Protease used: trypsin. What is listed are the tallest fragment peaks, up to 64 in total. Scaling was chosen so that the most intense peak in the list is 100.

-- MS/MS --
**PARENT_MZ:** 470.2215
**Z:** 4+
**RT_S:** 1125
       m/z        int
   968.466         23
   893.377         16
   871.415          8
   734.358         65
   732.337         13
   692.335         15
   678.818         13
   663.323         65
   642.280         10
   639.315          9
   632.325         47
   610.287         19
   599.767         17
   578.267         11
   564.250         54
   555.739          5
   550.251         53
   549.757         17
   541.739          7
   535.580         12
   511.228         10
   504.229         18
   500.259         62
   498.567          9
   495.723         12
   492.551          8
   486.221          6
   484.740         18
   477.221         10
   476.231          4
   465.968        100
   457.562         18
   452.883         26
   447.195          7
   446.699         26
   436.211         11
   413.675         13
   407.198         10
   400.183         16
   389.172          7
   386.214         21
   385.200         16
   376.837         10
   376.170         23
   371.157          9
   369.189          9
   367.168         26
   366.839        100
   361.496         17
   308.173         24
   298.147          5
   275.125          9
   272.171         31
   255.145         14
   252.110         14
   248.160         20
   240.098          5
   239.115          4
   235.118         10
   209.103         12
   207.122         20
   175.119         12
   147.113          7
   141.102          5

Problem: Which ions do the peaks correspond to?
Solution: 175.119 (y1+ +R), 272.171 (y2+ +P), 386.214 (y3+ +N), 500.259 (y4+ +N), 663.323 (y5+ +Y), 734.358 (y6+ +A), 871.415 (y7+ +H), 436.211 (y7++), 968.466 (y8+ +P), 484.740 (y8++), 610.287 (y10++ +HN), 407.198 (y10+++), 678.818 (y11++ +H), 452.883 (y11+++), 498.567 (y12+++ +H), 504.229 (b8++), 255.145 (y2-NH3+), 369.189 (y3-NH3+), 476.231 (y8-NH3++), 239.115 (b2-H2O+), 240.098 (b2-NH3+), 367.168 (b3-H2O+), 642.280 (b5-NH3+), 893.377 (b7-NH3+), 446.699 (b7-H2O++), 447.195 (b7-NH3++), 495.723 (b8-NH3++), 564.250 (b9-NH3++), 599.767 (b10-NH3++), 465.968 (parent-NH3++++), 207.122 (int. PH-CO), 209.103 (int. HA), 235.118 (int. PH), 252.110 (int. HN), 275.125 (int. HH), 486.221 (int. HHNP)

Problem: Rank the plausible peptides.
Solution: QQQHHHNPHAYNNPR (0.99)

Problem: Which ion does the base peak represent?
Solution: You are looking at parent-NH3++++ at m/z 465.968, which corresponds to the whole peptide after loss of ammonia.

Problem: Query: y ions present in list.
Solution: y1, y2, y3, y4, y5, y6, y7, y8, y10, y11 and y12.